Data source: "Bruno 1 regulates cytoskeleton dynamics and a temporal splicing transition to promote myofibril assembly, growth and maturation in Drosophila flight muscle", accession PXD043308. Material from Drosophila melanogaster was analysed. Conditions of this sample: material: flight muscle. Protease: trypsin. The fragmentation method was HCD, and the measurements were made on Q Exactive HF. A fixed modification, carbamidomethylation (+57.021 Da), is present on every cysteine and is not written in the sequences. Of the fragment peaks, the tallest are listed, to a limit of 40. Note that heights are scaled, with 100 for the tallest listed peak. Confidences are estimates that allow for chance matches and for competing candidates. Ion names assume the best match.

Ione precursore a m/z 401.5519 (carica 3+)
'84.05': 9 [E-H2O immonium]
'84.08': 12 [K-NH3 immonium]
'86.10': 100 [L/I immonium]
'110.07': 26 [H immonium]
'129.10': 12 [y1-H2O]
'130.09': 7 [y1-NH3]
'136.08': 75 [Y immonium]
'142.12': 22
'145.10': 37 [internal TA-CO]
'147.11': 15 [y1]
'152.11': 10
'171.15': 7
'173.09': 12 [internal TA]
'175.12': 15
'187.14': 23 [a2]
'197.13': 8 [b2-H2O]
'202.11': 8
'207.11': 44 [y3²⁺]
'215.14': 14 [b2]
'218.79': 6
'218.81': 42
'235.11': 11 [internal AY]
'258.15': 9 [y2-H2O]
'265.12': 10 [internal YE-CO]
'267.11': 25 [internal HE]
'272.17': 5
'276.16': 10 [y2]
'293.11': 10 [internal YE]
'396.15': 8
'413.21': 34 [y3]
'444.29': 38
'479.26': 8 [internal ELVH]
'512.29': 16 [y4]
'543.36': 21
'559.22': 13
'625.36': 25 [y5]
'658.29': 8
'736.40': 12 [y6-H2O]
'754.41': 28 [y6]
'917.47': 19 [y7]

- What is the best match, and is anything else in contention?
  LTAYELVHEK
Est. probability: 99%

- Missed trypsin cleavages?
  None.

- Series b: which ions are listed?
  b2.